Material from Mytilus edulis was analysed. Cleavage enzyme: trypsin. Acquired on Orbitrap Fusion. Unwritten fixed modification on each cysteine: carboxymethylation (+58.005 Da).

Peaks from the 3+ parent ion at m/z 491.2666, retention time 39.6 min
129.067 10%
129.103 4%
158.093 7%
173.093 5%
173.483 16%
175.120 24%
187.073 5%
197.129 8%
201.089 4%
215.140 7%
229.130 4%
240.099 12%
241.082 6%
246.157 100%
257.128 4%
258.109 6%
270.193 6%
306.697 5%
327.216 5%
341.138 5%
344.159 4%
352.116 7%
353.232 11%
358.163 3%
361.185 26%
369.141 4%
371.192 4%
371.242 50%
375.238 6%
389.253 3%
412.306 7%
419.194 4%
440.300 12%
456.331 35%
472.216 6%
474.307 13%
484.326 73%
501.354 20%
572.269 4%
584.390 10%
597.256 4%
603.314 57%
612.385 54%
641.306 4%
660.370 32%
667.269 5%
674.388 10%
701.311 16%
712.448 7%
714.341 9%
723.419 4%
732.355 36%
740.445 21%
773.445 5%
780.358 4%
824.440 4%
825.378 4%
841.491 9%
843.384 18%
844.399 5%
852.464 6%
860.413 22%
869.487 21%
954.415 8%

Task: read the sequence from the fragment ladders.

Given a precursor m/z of 491.2666 and a charge of 3+, the neutral mass equals 1470.778 Da.

Stepping through the y ions from the C-terminus, beginning from water plus a proton (19.018):
y1 175.120: +156.102 = R
y2 246.157: +71.037 = A
y3 361.185: +115.028 = D
y5 603.314: +242.129 = possibly E + L/I, or K + N (order not shown)
y6 732.355: +129.041 = E
y7 860.413: +128.058 = Q
The gap from the last y ion to the whole peptide (MH+) is 611.37, which corresponds to residues left unassigned

The b ladder begins at 1.007 (a proton) and is read from the N-terminus:
b2 270.193: +269.186 = possibly L/I + R (order not shown)
b3 371.242: +101.049 = T
b4 484.326: +113.084 = L/I
b5 612.385: +128.059 = Q
b6 740.445: +128.060 = Q
b7 869.487: +129.042 = E

Putting the steps together: (269.186 Da)TLQQE(242.129 Da)DAR. This is not a full sequence. Mass does not tell L from I, so L stands for either.

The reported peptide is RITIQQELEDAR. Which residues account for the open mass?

- RI: calculated 269.185, observed 269.186
- LE: calculated 242.127, observed 242.129
Total: 1470.779 Da calculated, 1470.778 Da from the precursor.

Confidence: very strong, 99%
Marked peaks: [(158.093, "y(1)-NH3"), (175.120, "y(1)"), (187.073, "internal-DA"), (197.129, "internal-IT-H2O"), (215.140, "internal-IT"), (229.130, "y(2)-NH3"), (240.099, "internal-QE-H2O"), (246.157, "y(2)"), (257.128, "internal-QQ"), (258.109, "internal-QE"), (270.193, "b(2)"), (306.697, "b(5)^2"), (344.159, "y(3)-NH3"), (353.232, "b(3)-H2O"), (358.163, "internal-LED"), (361.185, "y(3)"), (371.192, "internal-QEL"), (371.242, "b(3)"), (456.331, "a(4)"), (472.216, "y(4)-H2O"), (484.326, "b(4)"), (584.390, "a(5)"), (603.314, "y(5)"), (612.385, "b(5)"), (712.448, "a(6)"), (714.341, "y(6)-H2O"), (723.419, "b(6)-NH3"), (732.355, "y(6)"), (740.445, "b(6)"), (841.491, "a(7)"), (843.384, "y(7)-NH3"), (852.464, "b(7)-NH3"), (860.413, "y(7)"), (869.487, "b(7)")]